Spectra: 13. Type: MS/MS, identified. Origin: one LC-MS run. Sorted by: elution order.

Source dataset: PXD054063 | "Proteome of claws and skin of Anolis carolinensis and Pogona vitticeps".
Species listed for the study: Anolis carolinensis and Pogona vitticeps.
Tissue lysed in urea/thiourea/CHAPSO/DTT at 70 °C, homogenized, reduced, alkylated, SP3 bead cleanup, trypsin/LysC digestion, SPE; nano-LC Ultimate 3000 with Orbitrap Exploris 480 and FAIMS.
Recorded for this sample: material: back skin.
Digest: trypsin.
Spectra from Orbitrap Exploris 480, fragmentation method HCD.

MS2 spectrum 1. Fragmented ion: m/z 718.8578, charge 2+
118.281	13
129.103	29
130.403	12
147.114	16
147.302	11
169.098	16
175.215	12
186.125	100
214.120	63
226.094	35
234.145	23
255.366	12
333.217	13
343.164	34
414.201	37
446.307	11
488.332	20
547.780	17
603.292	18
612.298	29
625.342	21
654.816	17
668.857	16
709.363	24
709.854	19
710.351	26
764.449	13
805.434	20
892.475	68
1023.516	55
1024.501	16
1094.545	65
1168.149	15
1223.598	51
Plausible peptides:
- NVEAMSGMEGRKK (prob. 99%)
Error: +6.9 ppm
Intensity explained: 70%
Order not fixed by the main ion series: N1-V2, G7-E9, G10-K12
Ion assignments:
ion	m/z
y1-H2O	129.10
y1	147.11
a2	186.13
b2	214.12
b3	343.16
b4	414.20
y4	488.33
y10^2	547.78
y11-H2O^2	603.29
y11^2	612.30
p-H2O^2	709.85
p-NH3^2	710.35
y7	805.43
y8	892.48
y9	1023.52
y10	1094.55
y11	1223.60

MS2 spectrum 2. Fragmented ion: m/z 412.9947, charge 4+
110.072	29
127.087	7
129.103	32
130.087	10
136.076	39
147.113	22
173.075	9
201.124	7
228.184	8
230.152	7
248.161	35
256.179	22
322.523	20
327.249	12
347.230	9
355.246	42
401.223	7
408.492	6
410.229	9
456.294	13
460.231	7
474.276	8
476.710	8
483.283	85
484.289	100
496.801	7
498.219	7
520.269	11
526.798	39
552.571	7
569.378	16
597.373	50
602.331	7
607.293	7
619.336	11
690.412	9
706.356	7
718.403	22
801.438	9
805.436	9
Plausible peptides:
- RVVELSPERHVVTK (prob. 99%)
Error: +4.6 ppm
Intensity explained: 79%
Order not fixed by the main ion series: R1-V2, P7-H10
Ion assignments:
ion	m/z
immonium H	110.07
y1-H2O	129.10
y1-NH3	130.09
y1	147.11
internal LS	201.12
a2	228.18
y2-H2O	230.15
y2	248.16
b2	256.18
y8^3	322.52
a3	327.25
y3	347.23
b3	355.25
p-H2O^4	408.49
a4	456.29
y8-H2O^2	474.28
y8^2	483.28
b4	484.29
y9^2	526.80
a5	569.38
b5	597.37
b10^2	602.33
internal PERHV	619.34
internal PERHVV	718.40

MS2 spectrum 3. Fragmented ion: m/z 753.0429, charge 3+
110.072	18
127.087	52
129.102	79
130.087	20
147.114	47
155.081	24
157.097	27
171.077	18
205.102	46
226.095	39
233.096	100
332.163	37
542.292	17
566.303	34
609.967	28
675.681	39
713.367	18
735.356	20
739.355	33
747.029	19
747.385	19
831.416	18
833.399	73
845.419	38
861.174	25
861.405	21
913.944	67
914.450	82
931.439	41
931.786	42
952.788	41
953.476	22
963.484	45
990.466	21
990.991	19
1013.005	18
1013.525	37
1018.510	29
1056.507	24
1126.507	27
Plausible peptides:
- TMVVHAKEDDLGKGGNEESLK (prob. 90%)
Error: +0.6 ppm
Intensity explained: 59%
Order not fixed by the main ion series: T1-M2, A6-D10, G12-K13, G14-L20
Ion assignments:
ion	m/z
immonium H	110.07
y1-H2O	129.10
y1-NH3	130.09
y1	147.11
a2	205.10
b2	233.10
b3	332.16
y11^2	566.30
y19^3	675.68
p-H2O^3	747.03
y8	833.40
y16^2	845.42
y17^2	913.94
y17^2 M+1	914.45
y18^2	963.48
b19-H2O^2	990.47
y19^2	1013.01
y10	1018.51
b10	1126.51

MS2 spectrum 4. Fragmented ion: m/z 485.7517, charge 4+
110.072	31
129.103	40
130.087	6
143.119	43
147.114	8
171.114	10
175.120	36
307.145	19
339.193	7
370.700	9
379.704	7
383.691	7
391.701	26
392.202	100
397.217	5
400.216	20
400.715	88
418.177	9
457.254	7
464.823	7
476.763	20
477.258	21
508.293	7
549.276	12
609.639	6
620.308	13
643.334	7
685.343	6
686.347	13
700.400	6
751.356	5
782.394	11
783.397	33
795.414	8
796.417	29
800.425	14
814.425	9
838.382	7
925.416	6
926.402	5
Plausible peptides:
- LKETHGVLHSSMALEC[Carbamidomethyl]K (prob. 99%)
Error: +6.2 ppm
Intensity explained: 25%
Order not fixed by the main ion series: K2-H9, L14-E15
Ion assignments:
ion	m/z
immonium H	110.07
y1-H2O	129.10
y1-NH3	130.09
y1	147.11
y2	307.15
b9^3	339.19
b11^3	397.22
y3-H2O	418.18
b9^2	508.29
y4	549.28
y16^3	609.64
y5	620.31
y6	751.36
y7	838.38
y8	925.42

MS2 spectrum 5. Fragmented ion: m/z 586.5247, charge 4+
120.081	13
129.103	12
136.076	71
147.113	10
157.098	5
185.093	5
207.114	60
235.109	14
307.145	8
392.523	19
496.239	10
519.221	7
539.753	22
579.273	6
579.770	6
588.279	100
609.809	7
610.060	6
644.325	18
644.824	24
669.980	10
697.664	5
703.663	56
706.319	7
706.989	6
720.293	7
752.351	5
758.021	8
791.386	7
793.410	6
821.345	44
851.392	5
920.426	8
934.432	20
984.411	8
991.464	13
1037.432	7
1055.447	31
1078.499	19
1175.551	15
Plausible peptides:
- AYTGREFDDLPSAEQREAC[Carbamidomethyl]K (prob. 99%)
Error: +4.2 ppm
Intensity explained: 80%
Order not fixed by the main ion series: G4-D9, Q15-A18
Ion assignments:
ion	m/z
immonium F	120.08
y1-H2O	129.10
immonium Y	136.08
y1	147.11
internal PS-CO	157.10
internal PS	185.09
a2	207.11
b2	235.11
y2	307.15
y10^3	392.52
y8^2	496.24
b9-H2O^2	519.22
y9^2	539.75
y10-H2O^2	579.27
y10-NH3^2	579.77
y10^2	588.28
y11^2	644.82
y17^3	669.98
y18^3	703.66
y19^3	758.02
y6	791.39
y7	920.43
y8	991.46
b9-H2O	1037.43
b9	1055.45
y9	1078.50
y10	1175.55

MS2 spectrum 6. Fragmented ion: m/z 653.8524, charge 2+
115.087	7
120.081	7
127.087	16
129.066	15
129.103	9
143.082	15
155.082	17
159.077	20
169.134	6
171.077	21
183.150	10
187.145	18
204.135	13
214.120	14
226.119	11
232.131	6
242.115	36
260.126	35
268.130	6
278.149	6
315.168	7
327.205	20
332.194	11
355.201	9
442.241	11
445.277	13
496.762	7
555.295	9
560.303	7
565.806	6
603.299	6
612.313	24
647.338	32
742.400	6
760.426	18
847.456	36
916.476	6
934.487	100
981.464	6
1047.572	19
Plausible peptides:
- TGTISSISDLQGK (prob. 99%)
Error: +9.7 ppm
Intensity explained: 60%
Order not fixed by the main ion series: T1-G2, G12-K13
Ion assignments:
ion	m/z
y1-H2O	129.10
b2	159.08
y2	204.14
a3	232.13
b3-H2O	242.12
b3	260.13
y3-NH3	315.17
y3	332.19
b4-H2O	355.20
y4	445.28
y5	560.30
y11-H2O^2	565.81
y6	647.34
y7	760.43
y8	847.46
y9-H2O	916.48
y9	934.49
y10	1047.57

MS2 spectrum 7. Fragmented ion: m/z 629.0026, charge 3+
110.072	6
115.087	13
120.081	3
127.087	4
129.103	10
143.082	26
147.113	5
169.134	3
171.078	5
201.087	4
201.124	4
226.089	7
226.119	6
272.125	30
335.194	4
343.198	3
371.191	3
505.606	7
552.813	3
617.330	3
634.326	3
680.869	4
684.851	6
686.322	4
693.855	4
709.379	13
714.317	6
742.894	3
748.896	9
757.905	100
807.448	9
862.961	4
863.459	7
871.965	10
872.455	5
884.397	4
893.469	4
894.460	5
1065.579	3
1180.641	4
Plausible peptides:
- AAEVPGPVRDLAMKDSTK (prob. 90%)
Error: +4.5 ppm
Intensity explained: 71%
Order not fixed by the main ion series: P7-D15, S16-T17
Ion assignments:
ion	m/z
a2	115.09
y1-H2O	129.10
b2	143.08
y1	147.11
internal AE	201.09
b3	272.13
y3	335.19
a4	343.20
b4	371.19
y12^2	680.87
y13^2	709.38
y14-H2O^2	748.90
y14^2	757.91
y15^2	807.45
y16-H2O^2	862.96
y16-H2O^2 M+1	863.46
y16^2	871.97

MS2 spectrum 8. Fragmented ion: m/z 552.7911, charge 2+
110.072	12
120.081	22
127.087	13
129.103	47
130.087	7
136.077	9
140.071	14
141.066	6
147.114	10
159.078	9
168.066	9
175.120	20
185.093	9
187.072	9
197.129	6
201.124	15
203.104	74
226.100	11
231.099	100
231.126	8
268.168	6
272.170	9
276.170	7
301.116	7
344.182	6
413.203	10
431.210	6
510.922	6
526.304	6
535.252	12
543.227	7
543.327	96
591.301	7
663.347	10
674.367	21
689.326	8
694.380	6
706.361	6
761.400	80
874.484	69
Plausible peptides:
- TELSMPAVTR (prob. 99%)
Error: +2.9 ppm
Intensity explained: 66%
Order not fixed by the main ion series: T1-E2, P6-V8
Ion assignments:
ion	m/z
y1	175.12
internal LS	201.12
a2	203.10
b2	231.10
internal PAV	268.17
y5^2	272.17
y2	276.17
b3	344.18
b4-H2O	413.20
b4	431.21
y5-NH3	526.30
y5	543.33
y6	674.37
y7	761.40
y8	874.48

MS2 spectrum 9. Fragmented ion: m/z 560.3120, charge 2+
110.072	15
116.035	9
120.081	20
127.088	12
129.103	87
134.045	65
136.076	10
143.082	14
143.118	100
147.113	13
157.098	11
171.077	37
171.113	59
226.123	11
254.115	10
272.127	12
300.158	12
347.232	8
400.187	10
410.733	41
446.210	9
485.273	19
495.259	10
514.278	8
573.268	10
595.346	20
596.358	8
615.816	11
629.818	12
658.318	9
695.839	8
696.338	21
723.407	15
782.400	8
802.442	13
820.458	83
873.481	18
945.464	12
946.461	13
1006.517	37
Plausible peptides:
- IGEPQTFSLK (prob. 99%)
Error: +11.0 ppm
Intensity explained: 58%
Order not fixed by the main ion series: T6-F7, S8-L9
Ion assignments:
ion	m/z
immonium F	120.08
y1-H2O	129.10
a2	143.12
y1	147.11
b2	171.11
b3	300.16
y3	347.23
y7^2	410.73
y9-NH3^2	495.26
y5	595.35
y6	723.41
y7-H2O	802.44
y7	820.46
y9	1006.52

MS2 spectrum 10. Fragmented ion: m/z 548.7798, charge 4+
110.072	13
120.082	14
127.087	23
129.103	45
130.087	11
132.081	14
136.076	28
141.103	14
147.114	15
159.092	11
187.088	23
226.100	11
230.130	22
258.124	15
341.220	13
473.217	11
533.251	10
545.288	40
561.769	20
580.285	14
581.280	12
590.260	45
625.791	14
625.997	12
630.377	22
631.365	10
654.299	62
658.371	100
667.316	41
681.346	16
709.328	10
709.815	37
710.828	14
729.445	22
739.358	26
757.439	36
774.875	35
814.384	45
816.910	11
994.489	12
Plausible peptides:
- RISMGLVQGAGGGGHFSGGFSGR (prob. 99%)
Error: +8.9 ppm
Intensity explained: 56%
Order not fixed by the main ion series: R1-G5, A10-G12, G13-H15, G18-R23
Ion assignments:
ion	m/z
immonium H	110.07
immonium F	120.08
b2-NH3^2	127.09
internal LVQ	341.22
y11^2	533.25
b5	545.29
y6	580.29
y14^2	625.79
a6	630.38
y15^2	654.30
b6	658.37
y7	667.32
b15-NH3^2	681.35
y16-H2O^2	709.33
y16-NH3^2	709.82
a7	729.45
b7	757.44
y8	814.38

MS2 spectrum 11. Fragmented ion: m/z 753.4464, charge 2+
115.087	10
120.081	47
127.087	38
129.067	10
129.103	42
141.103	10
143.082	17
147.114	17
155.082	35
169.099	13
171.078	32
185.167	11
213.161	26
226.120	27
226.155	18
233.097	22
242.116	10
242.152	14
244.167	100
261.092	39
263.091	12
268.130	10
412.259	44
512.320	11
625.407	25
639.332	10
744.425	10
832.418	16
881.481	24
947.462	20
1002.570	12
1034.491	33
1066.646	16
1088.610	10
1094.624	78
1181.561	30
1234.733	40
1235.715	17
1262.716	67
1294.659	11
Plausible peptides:
- LRLEIPVSGEPAPK (prob. 90%)
Error: +11.2 ppm
Intensity explained: 41%
Order not fixed by the main ion series: L1-E4, P6-E10, P11-A12
Ion assignments:
ion	m/z
y1-H2O	129.10
y1	147.11
y2-H2O	226.16
y2	244.17
y4	412.26
b4	512.32
b5	625.41
y9	881.48
b10	1094.62
b12	1262.72

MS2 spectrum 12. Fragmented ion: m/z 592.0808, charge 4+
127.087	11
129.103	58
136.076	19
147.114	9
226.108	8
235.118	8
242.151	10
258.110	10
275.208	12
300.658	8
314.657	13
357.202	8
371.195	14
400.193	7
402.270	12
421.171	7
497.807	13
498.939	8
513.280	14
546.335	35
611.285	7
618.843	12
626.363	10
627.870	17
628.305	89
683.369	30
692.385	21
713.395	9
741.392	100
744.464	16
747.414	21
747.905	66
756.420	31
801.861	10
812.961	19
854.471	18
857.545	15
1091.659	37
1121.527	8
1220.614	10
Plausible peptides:
- DQRVEIIQEYPHIELQVKK (prob. 99%)
Error: +5.9 ppm
Intensity explained: 84%
Order not fixed by the main ion series: D1-R3, V4-E5, E14-V17
Ion assignments:
ion	m/z
y1-H2O	129.10
immonium Y	136.08
y1	147.11
internal PH	235.12
internal IQ	242.15
internal QE	258.11
y2	275.21
b5^2	314.66
b6^2	371.20
b3	400.19
internal QEY	421.17
y8^2	497.81
internal QRVE	513.28
y9^2	546.34
b5-NH3	611.29
y10^2	627.87
b5	628.31
y11^2	692.39
a6	713.40
b6	741.39
y6	744.46
y12-H2O^2	747.41
y12-NH3^2	747.91
y12^2	756.42
y13^2	812.96
b7	854.47
y7	857.55
y9	1091.66

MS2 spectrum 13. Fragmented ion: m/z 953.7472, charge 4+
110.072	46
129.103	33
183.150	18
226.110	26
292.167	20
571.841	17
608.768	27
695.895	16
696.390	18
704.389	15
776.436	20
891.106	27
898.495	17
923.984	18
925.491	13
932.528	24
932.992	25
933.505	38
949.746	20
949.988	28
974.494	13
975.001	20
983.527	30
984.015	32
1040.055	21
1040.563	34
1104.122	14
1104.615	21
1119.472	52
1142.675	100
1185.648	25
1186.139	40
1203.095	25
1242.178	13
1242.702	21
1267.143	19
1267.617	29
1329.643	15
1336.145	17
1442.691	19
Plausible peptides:
- IRSDC[Carbamidomethyl]EETQPLIYKITGEGVDQHPIGVFVINQR (prob. 90%)
Error: +6.1 ppm
Intensity explained: 58%
Order not fixed by the main ion series: I1-Q9, Y13-K14, G17-D21, Q22-H23, P24-I25, G26-V27, F28-R33
Ion assignments:
ion	m/z
immonium H	110.07
internal YK	292.17
y10^2	571.84
b10^2	608.77
y12-NH3^2	695.90
y12^2	704.39
y6	776.44
y24^3	898.50
b15^2	923.98
y8	932.53
y17^2	932.99
b16^2	974.49
y18-NH3^2	975.00
y18^2	983.53
y19^2	1040.06
y19^2 M+1	1040.56
b9	1119.47
y10	1142.68
y21^2	1185.65
b21^2	1203.10
y22^2	1242.18
b12	1442.69